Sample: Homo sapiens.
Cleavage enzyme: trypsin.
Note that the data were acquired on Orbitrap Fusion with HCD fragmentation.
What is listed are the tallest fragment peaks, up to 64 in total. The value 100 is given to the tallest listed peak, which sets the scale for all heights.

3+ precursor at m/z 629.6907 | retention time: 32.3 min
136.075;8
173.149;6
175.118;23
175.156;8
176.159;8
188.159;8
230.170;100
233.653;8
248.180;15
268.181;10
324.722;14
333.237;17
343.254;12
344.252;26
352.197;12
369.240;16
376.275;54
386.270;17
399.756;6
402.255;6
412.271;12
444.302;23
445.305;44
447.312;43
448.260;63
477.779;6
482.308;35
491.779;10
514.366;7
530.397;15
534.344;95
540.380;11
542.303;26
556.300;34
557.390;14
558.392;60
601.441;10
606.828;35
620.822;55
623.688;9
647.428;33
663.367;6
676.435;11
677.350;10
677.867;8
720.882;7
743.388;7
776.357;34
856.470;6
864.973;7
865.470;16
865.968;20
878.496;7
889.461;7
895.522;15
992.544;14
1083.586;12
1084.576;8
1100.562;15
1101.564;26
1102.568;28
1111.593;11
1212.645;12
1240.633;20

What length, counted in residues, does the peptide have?
13 residues long.

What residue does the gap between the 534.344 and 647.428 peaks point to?
Difference 113.084, in line with leucine or isoleucine (L/I) (residue mass 113.084).

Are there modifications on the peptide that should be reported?
Yes, this peptide carries a TMT 6/10/11-plex tag on the N-terminus and a TMT 6/10/11-plex tag on K13.

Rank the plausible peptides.
(+229.16)-RPPISDSEELSAK(+229.16)
Confidence: 99%
Other candidates: none

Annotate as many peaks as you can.
intact tag = 230.170; b2-NH3 2+ = 233.653; y1 = 376.275; b1 = 386.270; y2 = 447.312; b6 2+ = 448.260; b7 2+ = 491.779; y3 = 534.344; b8 2+ = 556.300; b9 2+ = 620.822; prec-H2O 3+ = 623.688; y4 = 647.428; b4-NH3 = 676.435; b11 2+ = 720.882; b6-NH3 = 878.496; b6 = 895.522; y7 = 992.544; b8 = 1111.593; a9 = 1212.645; b9 = 1240.633

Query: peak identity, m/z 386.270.
Peak at m/z 386.270, assigned b1: the first residue (R), charge 1+.